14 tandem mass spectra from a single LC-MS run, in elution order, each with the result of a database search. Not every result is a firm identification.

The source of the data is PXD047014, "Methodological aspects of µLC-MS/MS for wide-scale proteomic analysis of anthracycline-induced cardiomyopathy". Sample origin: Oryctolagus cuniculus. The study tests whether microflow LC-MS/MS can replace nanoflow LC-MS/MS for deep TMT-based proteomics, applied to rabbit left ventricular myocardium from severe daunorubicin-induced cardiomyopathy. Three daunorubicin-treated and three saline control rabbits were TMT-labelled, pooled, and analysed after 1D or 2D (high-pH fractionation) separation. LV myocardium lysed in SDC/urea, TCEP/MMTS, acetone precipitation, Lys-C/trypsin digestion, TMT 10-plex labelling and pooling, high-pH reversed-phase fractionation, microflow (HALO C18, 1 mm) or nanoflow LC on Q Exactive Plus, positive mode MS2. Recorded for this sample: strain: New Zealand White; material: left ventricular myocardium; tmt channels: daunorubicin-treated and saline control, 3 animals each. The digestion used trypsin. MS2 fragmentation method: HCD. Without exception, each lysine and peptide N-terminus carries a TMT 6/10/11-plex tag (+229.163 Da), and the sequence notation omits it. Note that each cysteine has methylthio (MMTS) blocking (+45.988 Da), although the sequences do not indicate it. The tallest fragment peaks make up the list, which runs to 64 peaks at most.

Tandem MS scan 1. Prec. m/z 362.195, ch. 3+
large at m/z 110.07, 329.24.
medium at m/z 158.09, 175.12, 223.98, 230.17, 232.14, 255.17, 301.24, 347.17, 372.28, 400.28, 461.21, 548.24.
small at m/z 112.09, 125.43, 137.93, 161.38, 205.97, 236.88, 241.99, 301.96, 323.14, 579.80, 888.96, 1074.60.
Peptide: VAHSNDGR
Confidence in the match: 0.98
Not ruled out: none
Order not fixed by the main ion series: none
Assignments: imm. H 110.07 | imm. R-NH3 112.09 | y(1)-NH3 158.09 | y(1) 175.12 | cleaved tag 230.17 | y(2) 232.14 | a(1) 301.24 | b(1) 329.24 | y(3) 347.17 | a(2) 372.28 | b(2) 400.28 | y(4) 461.21 | y(5) 548.24

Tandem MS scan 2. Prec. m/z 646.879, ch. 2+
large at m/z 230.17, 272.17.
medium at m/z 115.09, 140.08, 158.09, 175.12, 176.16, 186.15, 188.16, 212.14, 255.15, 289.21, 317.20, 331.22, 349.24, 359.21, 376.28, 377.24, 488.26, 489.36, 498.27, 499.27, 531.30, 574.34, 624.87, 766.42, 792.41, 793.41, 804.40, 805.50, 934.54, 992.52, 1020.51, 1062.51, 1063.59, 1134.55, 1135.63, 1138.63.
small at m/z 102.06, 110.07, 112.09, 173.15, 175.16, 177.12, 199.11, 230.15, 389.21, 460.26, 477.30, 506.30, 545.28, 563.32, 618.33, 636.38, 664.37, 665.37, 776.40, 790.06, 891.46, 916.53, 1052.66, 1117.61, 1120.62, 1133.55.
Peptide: EEGTGTLK
Confidence in the match: 0.65
Not ruled out: none
Assignments: imm. E 102.06 | cleaved tag 230.17 | a(1) 331.22 | b(1) 359.21 | y(1) 376.28 | a(2) 460.26 | b(2) 488.26 | y(2) 489.36 | b(3) 545.28 | a(6) 776.40 | b(6) 804.40 | y(6) 805.50 | y(7)-H2O 916.53 | y(7) 934.54

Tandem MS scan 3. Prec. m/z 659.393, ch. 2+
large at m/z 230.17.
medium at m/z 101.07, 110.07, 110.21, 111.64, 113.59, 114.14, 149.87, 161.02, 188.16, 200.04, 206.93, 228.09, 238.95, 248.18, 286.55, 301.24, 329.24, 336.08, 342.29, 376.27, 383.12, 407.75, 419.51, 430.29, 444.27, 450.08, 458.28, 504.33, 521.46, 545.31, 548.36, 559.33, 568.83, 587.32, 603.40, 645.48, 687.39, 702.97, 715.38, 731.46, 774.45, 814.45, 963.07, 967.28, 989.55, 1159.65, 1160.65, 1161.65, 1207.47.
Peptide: VEEQVQK
Confidence in the match: 0.90
Not ruled out: none
Protein: Trifunctional enzyme subunit alpha, mitochondrial (HADHA, G1SXX5); Protein's organism: Oryctolagus cuniculus; Order not fixed by the main ion series: none
Assignments: imm. Q 101.07 | cleaved tag 230.17 | a(1) 301.24 | b(1) 329.24 | y(1) 376.27 | a(2) 430.29 | b(2) 458.28 | y(2) 504.33 | a(3) 559.33 | b(3) 587.32 | y(3) 603.40 | a(4) 687.39 | b(4) 715.38 | y(4) 731.46 | b(5) 814.45 | y(6) 989.55

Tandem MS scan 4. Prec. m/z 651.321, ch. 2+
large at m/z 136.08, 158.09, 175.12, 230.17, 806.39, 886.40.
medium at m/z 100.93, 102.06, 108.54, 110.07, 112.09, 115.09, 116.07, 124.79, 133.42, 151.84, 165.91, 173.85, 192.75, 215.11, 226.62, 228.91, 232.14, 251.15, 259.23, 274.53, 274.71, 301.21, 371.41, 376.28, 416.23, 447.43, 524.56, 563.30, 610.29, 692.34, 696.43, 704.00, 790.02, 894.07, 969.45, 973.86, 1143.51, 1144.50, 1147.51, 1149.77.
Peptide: ADFENYTGR
Confidence in the match: 0.98
Not ruled out: none
Protein: Pleckstrin homology like domain family B member 2 (PHLDB2, U3KMJ1); Protein's organism: Oryctolagus cuniculus; Order not fixed by the main ion series: none
Assignments: imm. E 102.06 | imm. R-NH3 112.09 | imm. Y 136.08 | y(1)-NH3 158.09 | y(1) 175.12 | y(2)-NH3 215.11 | cleaved tag 230.17 | y(2) 232.14 | b(1) 301.21 | b(2) 416.23 | b(3) 563.30 | y(5) 610.29 | b(4) 692.34 | b(5) 806.39 | y(7) 886.40 | b(6) 969.45

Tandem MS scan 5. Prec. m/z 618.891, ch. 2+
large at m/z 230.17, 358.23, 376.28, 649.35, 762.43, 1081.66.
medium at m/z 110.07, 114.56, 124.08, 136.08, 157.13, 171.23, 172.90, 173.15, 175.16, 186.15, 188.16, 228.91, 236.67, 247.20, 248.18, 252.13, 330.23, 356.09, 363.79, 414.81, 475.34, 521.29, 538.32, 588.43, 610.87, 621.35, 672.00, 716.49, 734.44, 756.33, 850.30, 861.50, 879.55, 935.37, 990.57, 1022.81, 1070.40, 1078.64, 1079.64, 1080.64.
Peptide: YAGQIVK
Confidence in the match: 0.30
Not ruled out: none
Assignments: imm. Y 136.08 | cleaved tag 230.17 | y(1) 376.28 | y(2) 475.34 | b(3) 521.29 | y(3) 588.43 | a(4) 621.35 | b(4) 649.35 | y(4) 716.49 | a(5) 734.44 | b(5) 762.43 | b(6) 861.50

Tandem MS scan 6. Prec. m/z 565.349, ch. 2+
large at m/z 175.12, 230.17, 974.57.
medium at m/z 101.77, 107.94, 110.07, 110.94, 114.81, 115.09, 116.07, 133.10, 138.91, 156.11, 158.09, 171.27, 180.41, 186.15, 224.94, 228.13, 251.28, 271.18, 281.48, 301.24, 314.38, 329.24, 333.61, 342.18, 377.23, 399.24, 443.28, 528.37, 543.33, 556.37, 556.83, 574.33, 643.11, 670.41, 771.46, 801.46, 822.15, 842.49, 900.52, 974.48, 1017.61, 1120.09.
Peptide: VNLNTALR
Confidence in the match: 0.90
Not ruled out: none
Order not fixed by the main ion series: none
Assignments: y(1)-NH3 158.09 | y(1) 175.12 | int(NL) 228.13 | cleaved tag 230.17 | y(2)-NH3 271.18 | a(1) 301.24 | b(1) 329.24 | int(NLN) 342.18 | b(2) 443.28 | a(3) 528.37 | b(3) 556.37 | precursor-NH3++ 556.83 | y(5) 574.33 | b(4) 670.41 | b(5) 771.46 | y(7) 801.46 | b(6) 842.49

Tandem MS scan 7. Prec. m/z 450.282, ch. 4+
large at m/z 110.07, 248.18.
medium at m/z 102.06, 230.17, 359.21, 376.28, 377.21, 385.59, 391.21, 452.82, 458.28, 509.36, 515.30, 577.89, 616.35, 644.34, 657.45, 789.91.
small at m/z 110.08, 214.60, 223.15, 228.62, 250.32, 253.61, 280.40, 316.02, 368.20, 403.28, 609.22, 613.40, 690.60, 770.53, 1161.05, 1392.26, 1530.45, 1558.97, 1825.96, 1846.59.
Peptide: unknown

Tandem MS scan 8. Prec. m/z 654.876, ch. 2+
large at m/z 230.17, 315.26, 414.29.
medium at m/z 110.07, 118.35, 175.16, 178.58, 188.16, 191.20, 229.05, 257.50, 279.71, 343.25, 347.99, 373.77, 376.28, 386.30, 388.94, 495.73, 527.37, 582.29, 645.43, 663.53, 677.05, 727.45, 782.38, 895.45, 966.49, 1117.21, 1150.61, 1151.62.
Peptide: IAIEAGCK
Confidence in the match: 0.80
Not ruled out: none
Assignments: cleaved tag 230.17 | a(1) 315.26 | b(1) 343.25 | y(1) 376.28 | a(2) 386.30 | b(2) 414.29 | b(3) 527.37 | y(3) 582.29 | b(5) 727.45 | y(5) 782.38 | y(6) 895.45 | y(7) 966.49

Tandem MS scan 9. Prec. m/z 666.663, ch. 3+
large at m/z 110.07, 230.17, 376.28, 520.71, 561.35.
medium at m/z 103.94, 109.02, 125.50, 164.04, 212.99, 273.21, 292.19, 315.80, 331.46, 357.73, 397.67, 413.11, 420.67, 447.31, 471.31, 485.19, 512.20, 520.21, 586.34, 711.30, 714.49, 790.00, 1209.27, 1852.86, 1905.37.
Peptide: unassigned

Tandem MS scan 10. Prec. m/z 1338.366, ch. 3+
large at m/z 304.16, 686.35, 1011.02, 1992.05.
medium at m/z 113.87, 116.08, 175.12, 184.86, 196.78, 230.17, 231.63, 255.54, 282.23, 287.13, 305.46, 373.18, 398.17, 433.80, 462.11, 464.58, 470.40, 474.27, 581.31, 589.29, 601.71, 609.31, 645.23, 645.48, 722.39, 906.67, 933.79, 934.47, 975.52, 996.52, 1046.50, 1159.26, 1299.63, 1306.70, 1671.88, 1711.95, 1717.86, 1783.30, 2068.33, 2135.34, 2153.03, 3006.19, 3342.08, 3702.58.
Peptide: no peptide assigned

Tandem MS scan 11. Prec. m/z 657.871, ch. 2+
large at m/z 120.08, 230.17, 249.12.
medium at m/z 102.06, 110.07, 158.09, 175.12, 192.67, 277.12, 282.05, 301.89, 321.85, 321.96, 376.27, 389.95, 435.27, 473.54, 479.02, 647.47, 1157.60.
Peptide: unknown

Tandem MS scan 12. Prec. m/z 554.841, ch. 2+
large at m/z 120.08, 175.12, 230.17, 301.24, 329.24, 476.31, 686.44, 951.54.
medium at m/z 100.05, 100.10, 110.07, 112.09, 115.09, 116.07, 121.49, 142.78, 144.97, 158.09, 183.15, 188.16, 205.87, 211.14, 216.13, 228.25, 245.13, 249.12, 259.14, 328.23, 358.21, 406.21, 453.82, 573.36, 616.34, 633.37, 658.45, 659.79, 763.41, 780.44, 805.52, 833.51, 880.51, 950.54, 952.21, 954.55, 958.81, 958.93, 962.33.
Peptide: VFPLFTR
Confidence in the match: 0.90
Not ruled out: none
Protein: Aminopeptidase like 1 (NPEPL1, A0A5F9DUB9); Protein's organism: Oryctolagus cuniculus; Order not fixed by the main ion series: none
Assignments: imm. R-NH3 112.09 | imm. F 120.08 | y(1)-NH3 158.09 | y(1) 175.12 | int(PL-CO) 183.15 | int(PL) 211.14 | cleaved tag 230.17 | int(FP) 245.13 | int(FT) 249.12 | y(2)-NH3 259.14 | a(1) 301.24 | b(1) 329.24 | int(FPL) 358.21 | y(3)-NH3 406.21 | b(2) 476.31 | b(3) 573.36 | y(5)-NH3 616.34 | y(5) 633.37 | a(4) 658.45 | b(4) 686.44 | y(6)-NH3 763.41 | y(6) 780.44 | a(5) 805.52 | b(5) 833.51

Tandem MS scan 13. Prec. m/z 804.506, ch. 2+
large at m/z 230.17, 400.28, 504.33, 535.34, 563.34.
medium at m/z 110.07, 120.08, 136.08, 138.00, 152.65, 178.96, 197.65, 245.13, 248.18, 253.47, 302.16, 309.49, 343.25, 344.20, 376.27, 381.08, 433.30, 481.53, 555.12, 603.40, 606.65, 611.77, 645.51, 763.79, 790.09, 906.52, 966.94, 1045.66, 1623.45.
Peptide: LGYPFVVVAGK
Confidence in the match: 0.90
Not ruled out: none
Protein: Probable proline--tRNA ligase, mitochondrial (PARS2, G1SEL9); Protein's organism: Oryctolagus cuniculus; Order not fixed by the main ion series: P4-V6
Assignments: imm. F 120.08 | imm. Y 136.08 | cleaved tag 230.17 | int(PF) 245.13 | b(1) 343.25 | int(PFV) 344.20 | y(1) 376.27 | b(2) 400.28 | y(2) 433.30 | y(3) 504.33 | a(3) 535.34 | b(3) 563.34 | y(4) 603.40 | b(6) 906.52 | y(8) 1045.66

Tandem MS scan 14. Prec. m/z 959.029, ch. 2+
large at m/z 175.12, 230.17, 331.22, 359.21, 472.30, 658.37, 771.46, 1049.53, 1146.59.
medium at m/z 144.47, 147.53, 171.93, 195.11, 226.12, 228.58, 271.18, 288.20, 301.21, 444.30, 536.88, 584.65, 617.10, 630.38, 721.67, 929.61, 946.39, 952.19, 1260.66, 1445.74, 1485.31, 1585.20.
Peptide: EIWLPPPQFYEIR
Confidence in the match: 0.95
Not ruled out: none
Protein: Acyl-coenzyme A diphosphatase NUDT19 (NUDT19, A0A5F9DVG9); Protein's organism: Oryctolagus cuniculus; Order not fixed by the main ion series: P6-E11
Assignments: y(1) 175.12 | int(PP) 195.11 | int(PQ) 226.12 | cleaved tag 230.17 | y(2)-NH3 271.18 | y(2) 288.20 | a(1) 331.22 | b(1) 359.21 | a(2) 444.30 | b(2) 472.30 | a(3) 630.38 | b(3) 658.37 | b(4) 771.46 | y(8) 1049.53 | y(9) 1146.59 | y(11) 1445.74